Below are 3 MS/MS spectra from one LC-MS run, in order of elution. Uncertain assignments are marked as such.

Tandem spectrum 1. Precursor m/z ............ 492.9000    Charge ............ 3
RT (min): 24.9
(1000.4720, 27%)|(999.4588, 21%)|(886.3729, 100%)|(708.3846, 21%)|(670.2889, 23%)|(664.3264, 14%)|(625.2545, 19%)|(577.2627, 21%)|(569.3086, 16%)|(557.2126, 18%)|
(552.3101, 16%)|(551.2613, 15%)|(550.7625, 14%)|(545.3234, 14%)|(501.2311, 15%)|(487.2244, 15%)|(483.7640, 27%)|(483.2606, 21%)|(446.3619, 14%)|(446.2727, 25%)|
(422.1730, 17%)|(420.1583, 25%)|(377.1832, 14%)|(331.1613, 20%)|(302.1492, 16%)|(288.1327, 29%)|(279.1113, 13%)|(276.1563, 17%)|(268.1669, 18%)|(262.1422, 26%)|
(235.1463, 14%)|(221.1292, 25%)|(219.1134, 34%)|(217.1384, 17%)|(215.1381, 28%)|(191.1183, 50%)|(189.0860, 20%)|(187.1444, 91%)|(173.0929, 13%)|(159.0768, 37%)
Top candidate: unassigned

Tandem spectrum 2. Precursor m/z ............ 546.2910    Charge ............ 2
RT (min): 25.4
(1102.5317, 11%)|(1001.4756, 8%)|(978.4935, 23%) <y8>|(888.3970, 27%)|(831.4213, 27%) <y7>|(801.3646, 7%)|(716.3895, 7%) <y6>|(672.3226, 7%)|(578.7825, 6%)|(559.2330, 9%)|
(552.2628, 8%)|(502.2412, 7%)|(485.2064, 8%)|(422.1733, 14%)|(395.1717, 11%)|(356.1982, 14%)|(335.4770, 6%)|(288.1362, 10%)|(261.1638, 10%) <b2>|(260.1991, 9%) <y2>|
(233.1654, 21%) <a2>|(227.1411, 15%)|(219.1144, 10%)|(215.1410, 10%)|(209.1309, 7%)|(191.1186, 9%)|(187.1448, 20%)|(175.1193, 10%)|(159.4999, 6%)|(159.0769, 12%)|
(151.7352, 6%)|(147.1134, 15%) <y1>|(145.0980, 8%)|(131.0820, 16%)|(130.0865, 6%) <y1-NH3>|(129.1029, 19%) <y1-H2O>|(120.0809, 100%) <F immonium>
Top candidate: IFDNVNEIK
Confidence: fairly high, 90%
PTMs: none | Order not shown by the fragments: N4-E7

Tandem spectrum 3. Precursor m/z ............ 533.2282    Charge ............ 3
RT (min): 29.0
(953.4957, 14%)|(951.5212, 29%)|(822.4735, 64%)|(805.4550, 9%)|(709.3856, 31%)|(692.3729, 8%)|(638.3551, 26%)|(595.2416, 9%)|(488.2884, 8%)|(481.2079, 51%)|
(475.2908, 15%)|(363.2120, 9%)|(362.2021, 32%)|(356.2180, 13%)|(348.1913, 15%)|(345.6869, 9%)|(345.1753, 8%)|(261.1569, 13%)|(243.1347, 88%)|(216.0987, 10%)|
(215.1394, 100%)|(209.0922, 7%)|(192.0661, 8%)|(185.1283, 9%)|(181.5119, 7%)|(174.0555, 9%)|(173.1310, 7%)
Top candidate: unassigned
Some peaks fit a peptide that may have been co-isolated: IELAYLTNK (2+), giving 243.1347 b2 | 261.1569 y2 | 356.2180 b3 | 362.2021 y3 | 475.2908 y4 | 638.3551 y5 | 709.3856 y6 | 822.4735 y7 | 951.5212 y8

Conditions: The study characterises S-adenosylmethionine synthetase (PfSAMS) of Plasmodium falciparum with a conditional knockdown and proximity-dependent biotin identification (BioID). Parasite lines expressing PfSAMS fused to GFP-BirA were biotin-labelled, and biotinylated proteins from schizonts or gametocytes were enriched on streptavidin and compared with controls to define the PfSAMS interaction network. Sample details: organism: Plasmodium falciparum; strain: NF54; extract: streptavidin pull-down of biotinylated proteins; method: nanoLC-MS/MS Orbitrap Exploris 480 DDA positive mode. Peptides were produced with trypsin as the protease. The method of fragmentation was HCD.